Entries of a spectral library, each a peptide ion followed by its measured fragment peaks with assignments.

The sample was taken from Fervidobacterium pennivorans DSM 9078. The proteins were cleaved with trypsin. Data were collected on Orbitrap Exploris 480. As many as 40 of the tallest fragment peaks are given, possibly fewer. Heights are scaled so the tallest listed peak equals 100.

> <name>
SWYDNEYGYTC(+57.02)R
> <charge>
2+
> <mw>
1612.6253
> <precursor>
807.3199
mass  Relative  ion
129.1022  13
130.0650  13
132.0806  30
136.0755  73  imm(Y)
147.1127  10
159.0916  17  imm(W)
175.1188  18  y1
185.1644  8
187.0865  37
213.1596  14
218.1500  12
226.5627  10
246.1235  100  a2
251.1504  7
263.1027  8
274.1184  90  b2
279.0973  8  int(YD)
335.1469  9  y2
381.2122  9
407.2401  8
419.1707  7  b3-H2O
426.1654  16
436.1965  20  y3
544.2769  9
599.2590  11  y4
656.2806  64  y5
819.3436  74  y6
874.4158  20
917.4551  9
917.9561  11
930.3779  6  y7-H2O
948.3881  27  y7
949.4079  15
949.9547  8
950.4440  7
1062.4296  49  y8
1160.4304  10  b9-H2O
1177.4565  67  y9
1323.4994  10  y10-NH3
1340.5198  80  y10
END
P(correct): 99%

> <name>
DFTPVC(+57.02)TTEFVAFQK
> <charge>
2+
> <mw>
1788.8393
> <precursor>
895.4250
mass  Relative  ion
120.0806  50  imm(F)
129.1021  20  y1-H2O
133.0430  14  imm(C(cam))
147.1127  28  y1
169.1333  72  int(PV-CO)
175.1192  16
183.1491  18
197.1285  40  int(PV)
199.1805  31
226.5441  89
226.5760  14
227.1746  20
229.1182  15
235.1076  100  a2
258.1434  16  y2-NH3
263.1028  70  b2
275.1715  18  y2
318.1449  15
357.1576  23  int(PVC(+57.02))
360.1588  23
364.1513  17  b3
422.2421  20  y3
493.2755  34  y4
592.3460  14  y5
713.8572  32  y12++
714.3498  24
739.4199  17  y6
742.4586  16
932.4763  24
934.4424  15
969.5042  26  y8
1005.4711  14
1045.5629  15
1046.5649  23
1070.5498  41  y9
1201.6879  15
1202.6936  23
1230.5803  78  y10
1329.6527  19  y11
1426.7001  55  y12
END
P(correct): 99%

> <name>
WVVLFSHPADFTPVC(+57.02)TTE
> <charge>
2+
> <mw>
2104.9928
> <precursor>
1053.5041
mass  Relative  ion
120.0808  20  imm(F)
129.1021  20
133.0427  38  imm(C(cam))
136.0754  26
148.0604  23  y1
159.0908  22  imm(W)
169.1336  40  int(PV-CO)
171.0754  17
187.1439  100
197.1285  39  int(PV)
203.1025  31  int(TT)
215.1386  20
226.5528  62
231.0962  20  y2-H2O
234.0897  19  int(C(+57.02)T-CO)
249.1077  57  y2
258.1607  54  a2
262.0850  40  int(C(+57.02)T)
266.1505  18
272.1600  21
286.1549  63  b2
345.1216  22
357.1572  40  int(PVC(+57.02))
385.2220  31  b3
458.2094  17  int(TPVC(+57.02))
510.1842  39  y4
706.3065  50  y6
841.4713  19  a7
851.4533  21  b7-H2O
869.4642  36  b7
1152.5801  22  b10
1299.6388  28  b11
1300.6637  21
1356.6870  22
1382.6895  53  b12-H2O
1400.7004  80  b12
1480.7380  26
1481.7197  20
1568.8169  17  a14
1596.8220  38  b14
END
P(correct): 99%